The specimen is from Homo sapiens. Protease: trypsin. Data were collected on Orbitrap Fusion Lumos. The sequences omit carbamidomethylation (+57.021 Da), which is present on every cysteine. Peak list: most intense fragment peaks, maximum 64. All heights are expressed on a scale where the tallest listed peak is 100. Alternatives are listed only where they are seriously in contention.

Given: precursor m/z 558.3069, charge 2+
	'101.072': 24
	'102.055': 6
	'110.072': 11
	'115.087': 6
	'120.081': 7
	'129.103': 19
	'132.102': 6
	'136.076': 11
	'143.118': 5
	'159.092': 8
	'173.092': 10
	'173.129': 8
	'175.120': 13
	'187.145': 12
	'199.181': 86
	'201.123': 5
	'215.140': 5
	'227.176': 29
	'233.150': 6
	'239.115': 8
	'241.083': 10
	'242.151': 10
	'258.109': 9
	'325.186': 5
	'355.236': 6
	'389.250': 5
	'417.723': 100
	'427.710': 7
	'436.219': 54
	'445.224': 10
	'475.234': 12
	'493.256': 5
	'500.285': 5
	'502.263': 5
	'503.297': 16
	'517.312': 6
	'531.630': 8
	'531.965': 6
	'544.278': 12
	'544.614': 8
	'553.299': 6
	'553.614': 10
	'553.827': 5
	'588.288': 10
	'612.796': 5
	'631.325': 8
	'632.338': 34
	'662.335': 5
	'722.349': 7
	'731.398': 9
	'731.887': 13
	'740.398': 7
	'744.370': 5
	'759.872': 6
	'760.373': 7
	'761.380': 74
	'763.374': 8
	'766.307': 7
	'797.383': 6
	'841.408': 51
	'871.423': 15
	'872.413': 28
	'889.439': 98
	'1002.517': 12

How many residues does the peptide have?
9 residues in total.

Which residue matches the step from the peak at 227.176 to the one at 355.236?
The residue mass of glutamine (Q) is 128.059, which matches the gap of 128.060.

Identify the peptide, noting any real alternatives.
LLQEENRTL (99%)

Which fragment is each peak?
y1 132.102
y2 233.150
y3 389.250
y4 503.297
y5 632.338
y6 761.380
y7 889.439
y7^2 445.224
y8 1002.517
b2 227.176
b3 355.236
y2-H2O 215.140
y7-H2O 871.423
y7-NH3 872.413
y7-H2O^2 436.219
y8-NH3^2 493.256
a2 199.181
internal LQ 242.151
internal QE 258.109
immonium Q 101.072
immonium E 102.055

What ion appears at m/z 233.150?
For m/z 233.150, the assignment is y2: the last 2 residues (TL), charge 1+.

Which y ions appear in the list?
y1, y2, y3, y4, y5, y6, y7 and y8.

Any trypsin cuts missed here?
The count is 1, after R7.